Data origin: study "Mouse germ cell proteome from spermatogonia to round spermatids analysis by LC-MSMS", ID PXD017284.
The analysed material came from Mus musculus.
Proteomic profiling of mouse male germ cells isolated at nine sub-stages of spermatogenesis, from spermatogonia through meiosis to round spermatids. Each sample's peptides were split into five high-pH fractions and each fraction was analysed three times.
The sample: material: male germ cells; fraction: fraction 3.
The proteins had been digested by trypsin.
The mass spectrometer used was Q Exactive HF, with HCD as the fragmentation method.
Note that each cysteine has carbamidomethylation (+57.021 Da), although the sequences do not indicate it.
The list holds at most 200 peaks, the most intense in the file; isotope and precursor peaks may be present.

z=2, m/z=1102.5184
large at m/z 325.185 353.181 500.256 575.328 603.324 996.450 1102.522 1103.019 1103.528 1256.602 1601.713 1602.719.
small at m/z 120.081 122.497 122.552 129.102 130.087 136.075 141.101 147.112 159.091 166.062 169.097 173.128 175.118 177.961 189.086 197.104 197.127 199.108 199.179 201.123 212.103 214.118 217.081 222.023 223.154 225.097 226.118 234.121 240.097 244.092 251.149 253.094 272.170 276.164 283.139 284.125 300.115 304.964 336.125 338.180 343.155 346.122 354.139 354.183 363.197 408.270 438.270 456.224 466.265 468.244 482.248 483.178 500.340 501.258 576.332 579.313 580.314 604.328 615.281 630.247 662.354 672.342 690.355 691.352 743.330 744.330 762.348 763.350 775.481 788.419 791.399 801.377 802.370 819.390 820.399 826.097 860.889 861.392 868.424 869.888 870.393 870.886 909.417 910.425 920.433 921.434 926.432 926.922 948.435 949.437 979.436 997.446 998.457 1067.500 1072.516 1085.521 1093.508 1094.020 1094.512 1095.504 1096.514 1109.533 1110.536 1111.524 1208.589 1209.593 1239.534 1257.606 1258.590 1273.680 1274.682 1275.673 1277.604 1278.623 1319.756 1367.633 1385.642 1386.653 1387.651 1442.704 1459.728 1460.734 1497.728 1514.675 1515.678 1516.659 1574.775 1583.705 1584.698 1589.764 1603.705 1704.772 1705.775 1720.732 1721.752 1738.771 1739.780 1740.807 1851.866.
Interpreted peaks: immonium F 120.08, LS-CO internal 173.13, y1 175.12, ST internal 189.09, HS-CO internal 197.10, LS internal 201.12, a2 212.10, SE internal 217.08, LH-CO internal 223.15, HS internal 225.10, b2 240.10, LH internal 251.15, DH internal 253.09, y2 276.16, a3 325.19, LHS internal 338.18, SEE internal 346.12, b3 353.18, HSE internal 354.14, b3 isotope 354.18, y3 363.20, a4 438.27, b4 466.27, y4-H2O 482.25, HSEE internal 483.18, y4 500.26, y4 isotope 501.26, a5 575.33, a5 isotope 576.33, b5 603.32, b5 isotope 604.33, y5 615.28, a6 662.35, b6-H2O 672.34, b6 690.36, b6 isotope 691.35, y6 762.35, y6 isotope 763.35, a7 791.40, b7-NH3 802.37, b7 819.39, b7 isotope 820.40, y14-H2O(2+) 860.89, y14-H2O(2+) isotope 861.39, y14(2+) 869.89, y14(2+) isotope 870.39, y7 909.42, y7 isotope 910.43, y15(2+) 926.43, b8 948.44, b8 isotope 949.44, y8 996.45, y8 isotope 997.45, y8 2nd isotope 998.46, p-H2O(2+) 1093.51, b9 1095.50, b9 isotope 1096.51, p(2+) 1102.52, p(2+) isotope 1103.02, p(2+) 2nd isotope 1103.53, y9 1109.53, y9 isotope 1110.54, b10 1208.59, b10 isotope 1209.59, y10 1256.60, y10 isotope 1257.61, b11-H2O 1277.60, y11-H2O 1367.63, y11 1385.64, y11 isotope 1386.65, y11 2nd isotope 1387.65, y12 1514.68, y12 isotope 1515.68, y13-H2O 1583.71, y13-H2O isotope 1584.70, b13 1589.76, y13 1601.71, y13 isotope 1602.72, b14 1704.77, b14 isotope 1705.78, y14-NH3 1721.75, y14 1738.77, y14 isotope 1739.78, y15 1851.87
ID: [Gln->pyro-Glu]-QQILHSEEFLSFFDHSTR
Assignment confidence: 0.99
Modified residues: cyclisation to pyroglutamate on the N-terminus
Formula: C100H142N26O31
Calculated mass: 2203.0334 Da
Precursor error: -5.1 ppm
Matched intensity: 83%
Cleavages seen: 16 of 17
Protein match: Cytoplasmic dynein 1 intermediate chain 2 (Dync1i2, O88487)
Order not shown by the fragments: Q1-Q2